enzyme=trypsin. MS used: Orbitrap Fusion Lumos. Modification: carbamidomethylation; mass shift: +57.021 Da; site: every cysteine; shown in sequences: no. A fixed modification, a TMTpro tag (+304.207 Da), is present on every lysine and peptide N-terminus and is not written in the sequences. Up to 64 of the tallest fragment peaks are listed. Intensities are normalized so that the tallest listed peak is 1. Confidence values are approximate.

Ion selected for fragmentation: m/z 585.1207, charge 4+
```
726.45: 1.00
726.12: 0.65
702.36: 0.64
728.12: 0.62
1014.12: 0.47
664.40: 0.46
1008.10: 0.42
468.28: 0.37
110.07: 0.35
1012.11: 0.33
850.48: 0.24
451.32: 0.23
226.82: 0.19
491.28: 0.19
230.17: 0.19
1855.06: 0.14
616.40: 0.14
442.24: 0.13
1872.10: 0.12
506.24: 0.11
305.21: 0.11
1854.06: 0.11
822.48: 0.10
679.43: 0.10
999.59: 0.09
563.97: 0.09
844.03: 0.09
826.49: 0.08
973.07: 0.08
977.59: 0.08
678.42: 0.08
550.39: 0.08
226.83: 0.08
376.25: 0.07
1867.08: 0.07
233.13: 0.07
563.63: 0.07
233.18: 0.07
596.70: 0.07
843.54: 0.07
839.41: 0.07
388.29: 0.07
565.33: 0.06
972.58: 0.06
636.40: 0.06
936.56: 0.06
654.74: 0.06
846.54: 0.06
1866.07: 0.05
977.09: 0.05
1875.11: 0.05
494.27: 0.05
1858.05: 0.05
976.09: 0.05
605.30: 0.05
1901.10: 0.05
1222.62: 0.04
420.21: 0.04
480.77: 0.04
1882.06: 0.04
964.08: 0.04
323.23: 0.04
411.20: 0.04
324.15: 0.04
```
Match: ADGKVKFEVK [very likely, 90%]
Modifications: only the fixed ones
Molecular formula: C83[13C]28H185N17[15N]8O27
Calculated mass: 2336.4574 Da
Precursor error: -1.6 ppm
Explained intensity: 11%
Bond coverage: 6 of 9
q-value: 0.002
Neutral mass: 2336.454 Da
Fragment annotation:
451.32 y1+
550.39 y2+
679.43 y3+
826.49 y4+
616.40 y8+++
654.74 y9+++
376.25 b1+
491.28 b2+
596.70 b8+++
305.21 tag ion